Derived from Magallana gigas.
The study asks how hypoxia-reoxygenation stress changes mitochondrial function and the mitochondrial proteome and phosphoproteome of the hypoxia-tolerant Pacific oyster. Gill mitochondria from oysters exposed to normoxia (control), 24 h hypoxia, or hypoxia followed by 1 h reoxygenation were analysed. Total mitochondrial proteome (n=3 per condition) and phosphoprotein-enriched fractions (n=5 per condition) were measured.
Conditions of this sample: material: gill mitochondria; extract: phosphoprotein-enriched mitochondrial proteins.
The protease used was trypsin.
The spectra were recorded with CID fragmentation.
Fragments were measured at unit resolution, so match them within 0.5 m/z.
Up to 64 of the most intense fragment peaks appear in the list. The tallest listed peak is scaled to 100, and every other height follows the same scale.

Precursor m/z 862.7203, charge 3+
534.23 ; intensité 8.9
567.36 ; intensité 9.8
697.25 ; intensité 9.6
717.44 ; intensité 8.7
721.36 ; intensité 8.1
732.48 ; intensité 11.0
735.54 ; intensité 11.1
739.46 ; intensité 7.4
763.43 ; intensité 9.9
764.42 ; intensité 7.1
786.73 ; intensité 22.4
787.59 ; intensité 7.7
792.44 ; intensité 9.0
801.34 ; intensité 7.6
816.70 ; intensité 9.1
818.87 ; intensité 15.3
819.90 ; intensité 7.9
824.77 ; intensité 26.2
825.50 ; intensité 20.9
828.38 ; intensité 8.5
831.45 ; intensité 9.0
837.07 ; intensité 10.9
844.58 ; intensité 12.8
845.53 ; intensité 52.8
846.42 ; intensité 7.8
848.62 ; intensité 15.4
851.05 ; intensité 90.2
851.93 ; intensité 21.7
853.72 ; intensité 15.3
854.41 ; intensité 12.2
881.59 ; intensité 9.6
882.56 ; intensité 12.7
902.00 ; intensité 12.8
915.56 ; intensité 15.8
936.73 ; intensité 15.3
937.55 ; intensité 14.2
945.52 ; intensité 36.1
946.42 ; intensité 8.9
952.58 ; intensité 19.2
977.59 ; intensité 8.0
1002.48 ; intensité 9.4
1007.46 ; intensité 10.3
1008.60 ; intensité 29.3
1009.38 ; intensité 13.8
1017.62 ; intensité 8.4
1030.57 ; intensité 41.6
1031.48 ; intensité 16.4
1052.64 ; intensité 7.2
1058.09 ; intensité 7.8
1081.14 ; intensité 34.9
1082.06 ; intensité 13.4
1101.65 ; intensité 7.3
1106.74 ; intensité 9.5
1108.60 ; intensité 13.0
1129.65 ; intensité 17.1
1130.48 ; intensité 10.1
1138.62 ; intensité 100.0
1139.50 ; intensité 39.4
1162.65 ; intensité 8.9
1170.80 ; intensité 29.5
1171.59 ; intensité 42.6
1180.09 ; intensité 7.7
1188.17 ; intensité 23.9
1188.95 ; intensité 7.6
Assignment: NPVDTGIQC[Carbamidomethyl]VQEMSEHEINTER 90%
Modified residues: carbamidomethylation on C9; Monoisotopic mass: 2585.1486 Da; Mass error: -3.7 ppm; Intensity explained: 25%; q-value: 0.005; Observed mass: 2585.139 Da; Order taken from the database: N1-P2, G6-I7, V10-R22
Fragment ions:
* 697.25 = b7
* 801.34 = y13^2+
* 825.50 = b8
* 881.59 = y14^2+
* 945.52 = y15^2+
* 1030.57 = y17^2+
* 1081.14 = y18^2+
* 1138.62 = y19^2+
* 1188.17 = y20^2+